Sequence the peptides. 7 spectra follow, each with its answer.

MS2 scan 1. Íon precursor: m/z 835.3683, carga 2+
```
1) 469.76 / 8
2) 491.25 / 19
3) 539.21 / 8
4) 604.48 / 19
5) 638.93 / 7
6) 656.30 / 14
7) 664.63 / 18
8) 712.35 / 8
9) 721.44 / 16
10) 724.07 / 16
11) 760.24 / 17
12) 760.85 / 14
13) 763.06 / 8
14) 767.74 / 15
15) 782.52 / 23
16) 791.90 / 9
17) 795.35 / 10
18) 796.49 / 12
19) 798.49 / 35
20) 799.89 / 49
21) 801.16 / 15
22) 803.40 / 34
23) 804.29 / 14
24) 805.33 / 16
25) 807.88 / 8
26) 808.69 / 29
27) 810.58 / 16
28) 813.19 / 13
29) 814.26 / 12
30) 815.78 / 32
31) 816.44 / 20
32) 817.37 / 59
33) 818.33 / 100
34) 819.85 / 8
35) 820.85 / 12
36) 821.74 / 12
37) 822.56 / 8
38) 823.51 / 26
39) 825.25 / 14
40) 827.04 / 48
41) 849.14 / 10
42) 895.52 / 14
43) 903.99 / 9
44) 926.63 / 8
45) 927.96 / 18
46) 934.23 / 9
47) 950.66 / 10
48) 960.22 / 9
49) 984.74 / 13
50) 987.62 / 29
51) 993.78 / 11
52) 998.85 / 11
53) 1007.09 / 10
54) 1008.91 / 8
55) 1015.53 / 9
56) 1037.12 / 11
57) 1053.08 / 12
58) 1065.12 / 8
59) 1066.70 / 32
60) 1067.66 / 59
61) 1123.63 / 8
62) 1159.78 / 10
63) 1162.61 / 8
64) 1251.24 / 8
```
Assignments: 721.44 is y9, 808.69 is y10 +S, 895.52 is y11 +S, 1066.70 is y13 +GN, 491.25 is b4, 604.48 is b5 +I, 1159.78 is b13-H2O
Peptide candidates:
* DVEFIGNSSGGGGGGGM(ox)R, fairly confident, 90%

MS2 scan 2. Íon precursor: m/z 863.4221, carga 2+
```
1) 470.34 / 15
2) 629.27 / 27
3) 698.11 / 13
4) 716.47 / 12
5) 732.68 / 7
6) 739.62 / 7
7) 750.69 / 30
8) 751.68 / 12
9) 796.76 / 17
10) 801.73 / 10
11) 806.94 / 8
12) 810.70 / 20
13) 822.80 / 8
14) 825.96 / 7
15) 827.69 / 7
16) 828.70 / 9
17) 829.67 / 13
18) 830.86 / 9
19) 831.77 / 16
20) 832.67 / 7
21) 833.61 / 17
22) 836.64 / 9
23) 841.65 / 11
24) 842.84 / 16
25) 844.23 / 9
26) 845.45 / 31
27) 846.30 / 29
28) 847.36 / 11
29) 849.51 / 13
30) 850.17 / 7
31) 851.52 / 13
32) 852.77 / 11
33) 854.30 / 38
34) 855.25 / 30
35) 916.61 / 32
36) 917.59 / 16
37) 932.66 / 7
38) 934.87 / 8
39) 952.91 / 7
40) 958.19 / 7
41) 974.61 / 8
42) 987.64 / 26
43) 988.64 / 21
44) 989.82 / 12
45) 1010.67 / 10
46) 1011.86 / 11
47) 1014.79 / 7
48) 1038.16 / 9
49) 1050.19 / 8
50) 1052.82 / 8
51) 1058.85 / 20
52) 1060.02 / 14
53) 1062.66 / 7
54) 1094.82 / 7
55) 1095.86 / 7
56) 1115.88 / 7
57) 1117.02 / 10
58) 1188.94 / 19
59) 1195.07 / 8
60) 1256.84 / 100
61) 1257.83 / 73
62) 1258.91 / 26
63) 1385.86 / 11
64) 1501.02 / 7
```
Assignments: 716.47 is y6, 829.67 is y7 +L, 916.61 is y8 +S, 987.64 is y9 +A, 1058.85 is y10 +A, 1256.84 is y12 +PT, 1385.86 is y13 +E, 750.69 is y14++ +N, 806.94 is y15++ +I, 470.34 is b4, 739.62 is b7 +PTA, 810.70 is b8 +A, 1010.67 is b10 +SL, 629.27 is y5 or y12++, 854.30 is precursor-H2O++, 830.86 is y7 isotope, 917.59 is y8 isotope, 1060.02 is y10 isotope, 1257.83 is y12 isotope
Peptide candidates:
* IINEPTAASLSYGM(ox)DK, confident, 99%

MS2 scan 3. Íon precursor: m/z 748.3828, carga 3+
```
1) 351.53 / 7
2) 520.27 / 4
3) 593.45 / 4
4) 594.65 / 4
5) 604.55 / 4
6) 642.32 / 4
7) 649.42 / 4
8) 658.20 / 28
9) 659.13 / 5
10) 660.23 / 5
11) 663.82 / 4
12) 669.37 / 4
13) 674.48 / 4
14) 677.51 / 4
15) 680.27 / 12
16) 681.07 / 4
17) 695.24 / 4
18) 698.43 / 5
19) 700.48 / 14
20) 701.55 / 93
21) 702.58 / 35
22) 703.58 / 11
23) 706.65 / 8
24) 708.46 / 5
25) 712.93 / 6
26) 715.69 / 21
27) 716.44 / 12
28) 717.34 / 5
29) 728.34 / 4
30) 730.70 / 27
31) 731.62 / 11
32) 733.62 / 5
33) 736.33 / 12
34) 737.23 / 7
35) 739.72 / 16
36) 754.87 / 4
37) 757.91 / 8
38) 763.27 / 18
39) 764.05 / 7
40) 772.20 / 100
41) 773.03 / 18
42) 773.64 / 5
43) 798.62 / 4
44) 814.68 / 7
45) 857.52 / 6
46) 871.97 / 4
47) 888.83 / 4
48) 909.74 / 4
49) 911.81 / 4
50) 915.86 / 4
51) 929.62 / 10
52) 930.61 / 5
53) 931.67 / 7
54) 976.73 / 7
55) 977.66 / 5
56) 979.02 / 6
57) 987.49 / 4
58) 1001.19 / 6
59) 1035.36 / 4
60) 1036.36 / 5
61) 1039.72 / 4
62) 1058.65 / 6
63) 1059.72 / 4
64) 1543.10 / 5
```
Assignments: 701.55 is y6, 814.68 is y7 +I, 929.62 is y8 +D, 1058.65 is y9 +E, 593.45 is b11++, 658.20 is b12++ +E, 715.69 is b13++ +D, 772.20 is b14++ +I, 1035.36 is b19++, 763.27 is b14-H2O++, 706.65 is b13-H2O++ or b7-NH3, 702.58 is y6 isotope, 930.61 is y8 isotope, 1059.72 is y9 isotope
Peptide candidates:
* SRPSPPTSLDFEDIPTSQIR, fairly confident, 90%

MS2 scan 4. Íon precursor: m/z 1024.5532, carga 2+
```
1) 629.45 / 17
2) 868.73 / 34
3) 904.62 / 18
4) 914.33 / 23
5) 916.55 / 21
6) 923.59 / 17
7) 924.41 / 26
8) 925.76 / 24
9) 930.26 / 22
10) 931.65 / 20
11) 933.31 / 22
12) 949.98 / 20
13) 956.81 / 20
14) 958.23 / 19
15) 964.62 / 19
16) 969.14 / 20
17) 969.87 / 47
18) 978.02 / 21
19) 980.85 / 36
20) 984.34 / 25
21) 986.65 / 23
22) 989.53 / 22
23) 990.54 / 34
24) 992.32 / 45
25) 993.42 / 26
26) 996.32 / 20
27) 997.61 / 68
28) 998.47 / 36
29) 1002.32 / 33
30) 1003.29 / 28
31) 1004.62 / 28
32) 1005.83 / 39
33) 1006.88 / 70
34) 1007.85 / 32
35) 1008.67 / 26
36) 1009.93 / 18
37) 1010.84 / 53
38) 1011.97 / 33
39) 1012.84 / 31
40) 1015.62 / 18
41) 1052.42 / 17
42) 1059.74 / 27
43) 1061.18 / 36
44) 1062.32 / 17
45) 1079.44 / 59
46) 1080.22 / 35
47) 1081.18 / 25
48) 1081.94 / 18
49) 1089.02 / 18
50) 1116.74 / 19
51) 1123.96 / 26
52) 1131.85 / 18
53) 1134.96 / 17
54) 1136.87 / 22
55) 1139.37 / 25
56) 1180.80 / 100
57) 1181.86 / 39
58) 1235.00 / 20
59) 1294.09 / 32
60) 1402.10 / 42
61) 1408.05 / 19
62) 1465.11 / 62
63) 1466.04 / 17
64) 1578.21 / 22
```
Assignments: 923.59 is y9, 1010.84 is y10 +S, 1123.96 is y11 +L, 1180.80 is y12 +G, 1294.09 is y13 +L, 1408.05 is y14 +N, 1465.11 is y15 +G, 1578.21 is y16 +I, 989.53 is y20++, 868.73 is b9, 925.76 is b10 +G, 1015.62 is precursor-H2O++, 1011.97 is y10 isotope, 1181.86 is y12 isotope, 1466.04 is y15 isotope
Peptide candidates:
* ALTNAIGNLGLSDAYAAALTK, fairly confident, 90%

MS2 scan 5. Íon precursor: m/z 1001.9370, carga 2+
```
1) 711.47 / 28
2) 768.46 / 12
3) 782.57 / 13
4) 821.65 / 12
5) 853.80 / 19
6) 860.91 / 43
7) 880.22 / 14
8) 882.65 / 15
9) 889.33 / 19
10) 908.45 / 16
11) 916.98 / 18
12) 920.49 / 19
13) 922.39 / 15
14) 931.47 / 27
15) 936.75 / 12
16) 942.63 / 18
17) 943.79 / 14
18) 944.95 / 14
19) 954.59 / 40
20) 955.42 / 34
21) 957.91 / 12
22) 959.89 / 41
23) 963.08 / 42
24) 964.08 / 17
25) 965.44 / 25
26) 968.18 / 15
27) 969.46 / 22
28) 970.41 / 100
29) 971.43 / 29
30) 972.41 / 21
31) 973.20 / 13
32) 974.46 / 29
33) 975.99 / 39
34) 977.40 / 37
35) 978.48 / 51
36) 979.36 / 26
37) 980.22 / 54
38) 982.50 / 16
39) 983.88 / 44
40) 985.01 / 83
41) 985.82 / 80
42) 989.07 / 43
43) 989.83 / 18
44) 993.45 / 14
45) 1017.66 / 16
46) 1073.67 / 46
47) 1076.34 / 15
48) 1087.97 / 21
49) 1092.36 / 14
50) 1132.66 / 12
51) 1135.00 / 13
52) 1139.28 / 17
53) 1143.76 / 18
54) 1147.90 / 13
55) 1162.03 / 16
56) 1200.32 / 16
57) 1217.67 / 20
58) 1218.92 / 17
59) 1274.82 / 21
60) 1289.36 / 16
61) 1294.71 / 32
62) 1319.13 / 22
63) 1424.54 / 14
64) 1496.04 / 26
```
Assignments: 711.47 is y6, 782.57 is y7 +A, 1217.67 is y12, 944.95 is y23++, 969.46 is b16-H2O
Peptide candidates:
* GGGGGGGGGGGGTGGSYAAGYQSTR, fairly confident, 90%

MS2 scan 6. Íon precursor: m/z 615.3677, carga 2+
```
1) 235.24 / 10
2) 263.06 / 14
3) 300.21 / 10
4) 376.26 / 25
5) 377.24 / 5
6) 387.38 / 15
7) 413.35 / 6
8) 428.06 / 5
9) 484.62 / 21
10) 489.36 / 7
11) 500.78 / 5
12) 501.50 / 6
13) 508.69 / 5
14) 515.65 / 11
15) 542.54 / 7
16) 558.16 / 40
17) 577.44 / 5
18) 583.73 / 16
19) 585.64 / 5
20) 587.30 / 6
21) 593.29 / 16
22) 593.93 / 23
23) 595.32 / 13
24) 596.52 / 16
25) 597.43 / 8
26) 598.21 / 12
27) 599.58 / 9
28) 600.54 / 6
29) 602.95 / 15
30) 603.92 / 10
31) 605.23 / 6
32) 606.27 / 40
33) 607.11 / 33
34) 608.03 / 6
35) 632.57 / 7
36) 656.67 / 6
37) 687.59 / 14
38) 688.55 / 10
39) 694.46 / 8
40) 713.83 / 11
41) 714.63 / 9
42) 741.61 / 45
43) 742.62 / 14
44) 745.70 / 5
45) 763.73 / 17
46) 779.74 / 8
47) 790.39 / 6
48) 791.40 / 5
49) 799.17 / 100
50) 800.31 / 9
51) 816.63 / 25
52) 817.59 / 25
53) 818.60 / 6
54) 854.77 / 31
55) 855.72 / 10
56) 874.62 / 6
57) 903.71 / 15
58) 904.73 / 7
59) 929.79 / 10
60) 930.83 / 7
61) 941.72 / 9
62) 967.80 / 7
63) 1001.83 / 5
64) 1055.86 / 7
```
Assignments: 387.38 is y3 +LVR, 741.61 is y6 +KPE, 854.77 is y7 +L, 428.06 is y7++, 967.80 is y8 +L, 484.62 is y8++, 558.16 is y9++ +F, 263.06 is b2 +DF, 376.26 is b3 +L, 489.36 is b4 +L, 1055.86 is b9, 596.52 is y5-NH3, 599.58 is b5-H2O, 235.24 is a2, 606.27 is precursor-H2O++, 377.24 is b3 isotope, 597.43 is y5-NH3 isotope, 742.62 is y6 isotope, 855.72 is y7 isotope
Peptide candidates:
* DFLLKPELVR, confident, 98%

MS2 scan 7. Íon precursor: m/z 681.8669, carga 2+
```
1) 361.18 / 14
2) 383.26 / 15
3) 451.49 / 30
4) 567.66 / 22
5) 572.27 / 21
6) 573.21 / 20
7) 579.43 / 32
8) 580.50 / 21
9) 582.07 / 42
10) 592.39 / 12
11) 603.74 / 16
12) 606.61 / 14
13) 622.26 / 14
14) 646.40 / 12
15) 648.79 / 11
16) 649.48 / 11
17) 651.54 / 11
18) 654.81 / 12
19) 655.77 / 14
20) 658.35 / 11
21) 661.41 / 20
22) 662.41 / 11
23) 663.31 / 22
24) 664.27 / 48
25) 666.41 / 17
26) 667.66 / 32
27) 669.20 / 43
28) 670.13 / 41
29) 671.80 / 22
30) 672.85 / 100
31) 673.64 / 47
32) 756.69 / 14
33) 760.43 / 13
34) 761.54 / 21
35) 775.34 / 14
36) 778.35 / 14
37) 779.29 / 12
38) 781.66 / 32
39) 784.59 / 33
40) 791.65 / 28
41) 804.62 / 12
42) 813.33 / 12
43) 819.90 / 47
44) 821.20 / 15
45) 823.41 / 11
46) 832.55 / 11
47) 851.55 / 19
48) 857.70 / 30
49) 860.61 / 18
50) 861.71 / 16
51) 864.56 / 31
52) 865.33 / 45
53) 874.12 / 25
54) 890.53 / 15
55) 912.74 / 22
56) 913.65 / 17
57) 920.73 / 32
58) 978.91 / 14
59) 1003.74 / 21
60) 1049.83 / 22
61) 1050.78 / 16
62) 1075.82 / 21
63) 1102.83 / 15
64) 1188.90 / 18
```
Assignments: 451.49 is y3 +YLR, 579.43 is y4 +Q, 791.65 is y6 +IV, 920.73 is y7 +E, 1049.83 is y8 +E, 582.07 is y9++ +L, 572.27 is b5, 784.59 is b7 +IV, 912.74 is b8 +Q, 1075.82 is b9 +Y, 1188.90 is b10 +L, 672.85 is precursor-H2O++, 1050.78 is y8 isotope
Peptide candidates:
* AELEEIVQYLR, confident, 99%

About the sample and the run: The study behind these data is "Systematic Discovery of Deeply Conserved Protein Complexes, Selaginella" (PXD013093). Biological source: Selaginella moellendorffii. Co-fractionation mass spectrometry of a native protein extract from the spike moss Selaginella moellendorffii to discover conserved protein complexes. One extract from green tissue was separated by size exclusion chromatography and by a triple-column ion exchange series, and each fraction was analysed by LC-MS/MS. The enzyme used for digestion was trypsin. Mass spectrometer used: Orbitrap Fusion Lumos. MS2 resolution: low (0.5 m/z tolerance).